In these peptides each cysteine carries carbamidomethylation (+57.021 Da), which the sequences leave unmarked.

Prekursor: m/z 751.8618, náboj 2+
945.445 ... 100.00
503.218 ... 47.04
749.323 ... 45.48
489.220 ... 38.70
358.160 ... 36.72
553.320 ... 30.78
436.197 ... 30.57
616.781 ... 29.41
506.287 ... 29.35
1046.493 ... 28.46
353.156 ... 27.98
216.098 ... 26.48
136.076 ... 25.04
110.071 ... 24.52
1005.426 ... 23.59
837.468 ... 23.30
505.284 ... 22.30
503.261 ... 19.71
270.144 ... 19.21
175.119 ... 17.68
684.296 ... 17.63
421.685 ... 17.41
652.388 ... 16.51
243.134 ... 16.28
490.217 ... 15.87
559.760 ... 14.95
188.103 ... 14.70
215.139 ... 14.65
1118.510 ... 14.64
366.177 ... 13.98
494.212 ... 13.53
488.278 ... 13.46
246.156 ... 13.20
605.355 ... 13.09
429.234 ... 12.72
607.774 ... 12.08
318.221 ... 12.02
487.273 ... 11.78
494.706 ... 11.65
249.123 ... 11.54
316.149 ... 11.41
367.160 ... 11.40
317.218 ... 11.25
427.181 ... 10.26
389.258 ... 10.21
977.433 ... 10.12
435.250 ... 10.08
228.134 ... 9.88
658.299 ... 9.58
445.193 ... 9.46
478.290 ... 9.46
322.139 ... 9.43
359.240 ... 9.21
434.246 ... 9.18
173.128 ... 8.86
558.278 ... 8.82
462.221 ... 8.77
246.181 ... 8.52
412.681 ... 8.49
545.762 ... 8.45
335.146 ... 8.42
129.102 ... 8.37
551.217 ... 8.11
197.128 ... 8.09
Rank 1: IEDVTPVPTDCTR, confident
Mods: only the fixed ones | Elemental formula: C62H103N17O24S | Monoisotopic mass: 1501.7083 Da | Precursor mass error: +0.5 ppm | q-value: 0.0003 | Protein match: 40s ribosomal protein s14 (A0A0F7SJD1) | Position in protein: 139-151 | Species: Phaffia rhodozyma
Ion assignments:
m/z 945.445: y8
m/z 749.323: y6
m/z 358.160: b3
m/z 436.197: y3
m/z 1046.493: y9
m/z 175.119: y1
m/z 243.134: b2
m/z 215.139: a2
m/z 316.149: int. DVT
m/z 445.193: int. EDVT
m/z 558.278: b5

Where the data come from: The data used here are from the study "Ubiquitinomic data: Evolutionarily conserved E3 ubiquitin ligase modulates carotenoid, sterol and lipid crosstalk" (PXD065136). Organism of origin: Phaffia rhodozyma. Proteolytic enzyme: trypsin. Run on Q Exactive HF-X, fragmented with HCD.